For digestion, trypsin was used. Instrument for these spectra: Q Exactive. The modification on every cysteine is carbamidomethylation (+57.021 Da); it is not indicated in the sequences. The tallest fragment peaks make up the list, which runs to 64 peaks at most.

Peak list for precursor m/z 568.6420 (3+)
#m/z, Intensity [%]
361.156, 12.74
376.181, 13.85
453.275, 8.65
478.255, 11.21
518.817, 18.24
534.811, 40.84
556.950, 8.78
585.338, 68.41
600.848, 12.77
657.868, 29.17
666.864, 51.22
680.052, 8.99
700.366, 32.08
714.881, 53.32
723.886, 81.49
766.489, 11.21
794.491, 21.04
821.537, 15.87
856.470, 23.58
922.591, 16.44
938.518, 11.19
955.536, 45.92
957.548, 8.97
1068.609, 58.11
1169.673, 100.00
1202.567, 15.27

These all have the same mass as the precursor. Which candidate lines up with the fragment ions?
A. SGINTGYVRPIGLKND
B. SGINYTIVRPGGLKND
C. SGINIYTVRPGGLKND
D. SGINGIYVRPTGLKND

B, sequence SGINYTIVRPGGLKND. Ion matches (b and y): 3 for A, 10 for B, 6 for C and 3 for D.

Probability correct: 99%
Peak identities: y11 (1169.673) | y13++ (723.886) | y11++ (585.338) | y10 (1068.609) | y13-H2O++ (714.881) | y12++ (666.864) | y9 (955.536) | y10++ (534.811) | y7 (700.366) | y12-H2O++ (657.868) | y8 (856.470) | y3 (376.181) | y9-NH3 (938.518)